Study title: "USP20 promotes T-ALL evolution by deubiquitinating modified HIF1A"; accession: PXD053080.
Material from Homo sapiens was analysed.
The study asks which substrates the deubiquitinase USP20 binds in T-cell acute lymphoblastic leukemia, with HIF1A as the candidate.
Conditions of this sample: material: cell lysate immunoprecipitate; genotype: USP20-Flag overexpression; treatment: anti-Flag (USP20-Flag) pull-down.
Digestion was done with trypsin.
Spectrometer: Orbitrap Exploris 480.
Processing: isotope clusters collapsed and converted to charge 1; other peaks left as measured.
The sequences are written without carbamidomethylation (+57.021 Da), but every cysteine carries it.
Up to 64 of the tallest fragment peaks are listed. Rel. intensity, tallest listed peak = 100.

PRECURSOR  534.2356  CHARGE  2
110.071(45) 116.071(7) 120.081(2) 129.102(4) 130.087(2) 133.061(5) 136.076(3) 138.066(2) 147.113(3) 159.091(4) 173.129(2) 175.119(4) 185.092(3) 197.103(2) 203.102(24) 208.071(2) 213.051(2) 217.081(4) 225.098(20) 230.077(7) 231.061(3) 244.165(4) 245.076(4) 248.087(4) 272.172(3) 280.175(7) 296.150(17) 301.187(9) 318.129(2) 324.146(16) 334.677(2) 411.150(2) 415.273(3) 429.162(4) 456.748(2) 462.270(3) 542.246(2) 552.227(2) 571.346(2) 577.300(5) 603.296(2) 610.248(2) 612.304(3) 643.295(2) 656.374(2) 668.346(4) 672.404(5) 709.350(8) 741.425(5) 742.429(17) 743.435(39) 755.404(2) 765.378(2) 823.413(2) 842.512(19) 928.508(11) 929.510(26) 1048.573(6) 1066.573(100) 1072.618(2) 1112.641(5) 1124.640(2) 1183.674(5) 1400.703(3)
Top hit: DNEPPGPIDN
Match probability: 0.85
Other possibilities: none of these (confidence 0.15)
Modifications: none
Precursor mass error: -0.1 ppm
Bond coverage: 6 of 9
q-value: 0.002
Organism: Homo sapiens
Neutral mass: 1066.457 Da
Order taken from the database: D1-N2, P5-G6, P7-I8
Marked peaks:
* 133.061 = y1
* 213.051 = b2-NH3
* 230.077 = b2
* 231.061 = y2-NH3
* 248.087 = y2
* 610.248 = b6
* 612.304 = y6
* 709.350 = y7